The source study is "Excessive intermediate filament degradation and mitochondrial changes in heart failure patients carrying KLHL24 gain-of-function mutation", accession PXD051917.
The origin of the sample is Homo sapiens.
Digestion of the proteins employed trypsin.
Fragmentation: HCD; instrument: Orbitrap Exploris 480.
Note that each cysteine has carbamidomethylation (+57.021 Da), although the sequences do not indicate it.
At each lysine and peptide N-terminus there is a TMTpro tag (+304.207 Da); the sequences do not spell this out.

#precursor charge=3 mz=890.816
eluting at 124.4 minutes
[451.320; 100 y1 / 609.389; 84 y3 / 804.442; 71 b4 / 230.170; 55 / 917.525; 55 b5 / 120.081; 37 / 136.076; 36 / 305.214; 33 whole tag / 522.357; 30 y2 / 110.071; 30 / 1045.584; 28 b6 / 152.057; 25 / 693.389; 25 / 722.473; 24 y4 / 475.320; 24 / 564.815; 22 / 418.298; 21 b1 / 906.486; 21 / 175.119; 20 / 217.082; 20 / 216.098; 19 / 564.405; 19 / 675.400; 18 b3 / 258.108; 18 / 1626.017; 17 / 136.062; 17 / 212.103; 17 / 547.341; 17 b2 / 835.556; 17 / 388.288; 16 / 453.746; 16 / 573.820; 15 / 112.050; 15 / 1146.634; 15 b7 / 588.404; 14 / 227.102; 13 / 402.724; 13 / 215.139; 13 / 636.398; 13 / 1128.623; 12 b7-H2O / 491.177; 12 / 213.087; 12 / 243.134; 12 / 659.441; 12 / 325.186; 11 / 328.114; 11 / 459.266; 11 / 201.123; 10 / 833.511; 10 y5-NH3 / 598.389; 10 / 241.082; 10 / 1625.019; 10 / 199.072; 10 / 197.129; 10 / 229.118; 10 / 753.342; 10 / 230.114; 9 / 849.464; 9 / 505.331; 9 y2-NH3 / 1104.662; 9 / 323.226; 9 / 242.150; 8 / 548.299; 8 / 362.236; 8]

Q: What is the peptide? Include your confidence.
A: LEQEIQTLESEESQISAK
Match confidence: 99%

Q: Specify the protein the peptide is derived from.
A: PALM2-AKAP2 fusion protein (PALM2AKAP2, Q9Y2D5), residues 87 to 104.

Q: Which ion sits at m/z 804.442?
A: m/z 804.442 is identified as b4, representing the first 4 residues (LEQE), charge 1+.